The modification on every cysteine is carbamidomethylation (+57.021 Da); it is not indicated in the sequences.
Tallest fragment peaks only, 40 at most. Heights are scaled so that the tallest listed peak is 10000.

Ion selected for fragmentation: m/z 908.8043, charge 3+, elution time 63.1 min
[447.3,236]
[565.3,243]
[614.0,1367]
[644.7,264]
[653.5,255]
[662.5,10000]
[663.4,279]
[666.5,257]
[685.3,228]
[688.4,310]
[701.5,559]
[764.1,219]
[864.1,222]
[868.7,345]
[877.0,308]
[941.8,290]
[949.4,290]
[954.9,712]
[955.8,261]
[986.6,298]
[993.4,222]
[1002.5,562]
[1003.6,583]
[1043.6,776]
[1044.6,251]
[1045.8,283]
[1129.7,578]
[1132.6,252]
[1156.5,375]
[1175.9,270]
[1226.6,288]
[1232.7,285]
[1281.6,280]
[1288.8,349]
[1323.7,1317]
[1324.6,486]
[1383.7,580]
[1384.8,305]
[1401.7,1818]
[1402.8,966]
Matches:
1. FGAVATVNLATGEGLPPPGASEGALGAGSR, 90%
PTMs: none; Elemental formula: C118H190N34O40; Calculated mass: 2723.3879 Da; Precursor mass error: +1.2 ppm; Bond coverage: 5 of 29
Peaks accounted for: 662.5 = y15++ | 1401.7 = b15+ | 614.0 = y14++ | 1323.7 = y15+ | 1402.8 = b15+ M+1 | 1383.7 = b15-H2O+ | 1129.7 = y13+ | 701.5 = b15++ | 1324.6 = y15+ M+1 | 688.4 = y8+ | 1384.8 = b15-H2O+ M+1 | 1226.6 = y14+ | 565.3 = y13++ | 447.3 = y5+

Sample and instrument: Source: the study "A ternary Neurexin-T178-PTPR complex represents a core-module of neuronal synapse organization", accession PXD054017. Species listed for the study: Mus musculus and Rattus norvegicus. Recorded for this sample: material: brain membrane fraction; treatment: affinity purification with anti-NRX1-3; method: Orbitrap Elite, CID top10. The digestion used trypsin. The experiment used CID for fragmentation. Fragment masses are of low resolution, good to about 0.5 m/z.